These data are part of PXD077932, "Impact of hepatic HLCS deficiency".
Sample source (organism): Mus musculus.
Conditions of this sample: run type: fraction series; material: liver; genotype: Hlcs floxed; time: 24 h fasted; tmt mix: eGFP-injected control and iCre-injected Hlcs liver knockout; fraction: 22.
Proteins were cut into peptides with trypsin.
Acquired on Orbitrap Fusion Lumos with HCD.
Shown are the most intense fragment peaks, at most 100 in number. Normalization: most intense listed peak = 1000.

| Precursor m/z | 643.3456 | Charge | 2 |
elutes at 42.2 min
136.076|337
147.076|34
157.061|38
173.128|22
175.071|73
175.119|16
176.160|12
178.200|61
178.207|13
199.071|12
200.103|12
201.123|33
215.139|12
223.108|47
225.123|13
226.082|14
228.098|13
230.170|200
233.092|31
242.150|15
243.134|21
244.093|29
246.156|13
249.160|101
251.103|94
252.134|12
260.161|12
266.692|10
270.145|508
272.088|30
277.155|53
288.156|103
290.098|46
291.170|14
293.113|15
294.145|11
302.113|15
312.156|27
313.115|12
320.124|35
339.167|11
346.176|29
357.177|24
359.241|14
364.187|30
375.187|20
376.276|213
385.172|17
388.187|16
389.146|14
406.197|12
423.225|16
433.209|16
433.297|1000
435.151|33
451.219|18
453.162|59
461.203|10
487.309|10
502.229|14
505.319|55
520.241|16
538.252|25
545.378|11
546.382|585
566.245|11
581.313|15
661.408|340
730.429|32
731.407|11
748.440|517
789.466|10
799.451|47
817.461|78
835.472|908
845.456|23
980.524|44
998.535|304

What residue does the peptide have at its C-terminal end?
Lysine, symbol K.

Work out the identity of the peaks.
376.28 [y1 +K(+229.16)] | 433.30 [y2 +G] | 546.38 [y3 +I] | 661.41 [y4 +D] | 748.44 [y5 +S] | 835.47 [y6 +S] | 998.54 [y7 +Y] | 175.07 [b2 +SS] | 288.16 [b3 +L] | 451.22 [b4 +Y] | 538.25 [b5 +S] | 730.43 [y5-18] | 731.41 [y5-17] | 817.46 [y6-18] | 980.52 [y7-18] | 157.06 [b2-18] | 270.15 [b3-18] | 433.21 [b4-18] | 520.24 [b5-18] | 147.08 [a2] | 260.16 [a3] | 423.23 [a4] | 173.13 [int SL-28] | 201.12 [int SL] | 223.11 [int YS-28] | 233.09 [int YS-18] | 249.16 [int LY-28] | 251.10 [int YS] | 272.09 [int SSD-18] | 277.16 [int LY] | 290.10 [int SSD] | 346.18 [int SLY-18] | 364.19 [int SLY] | 453.16 [int YSSD] | 136.08 [Y immonium] | 230.17 [whole tag]

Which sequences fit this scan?
SSLYSSDIGK(+229.16) 0.99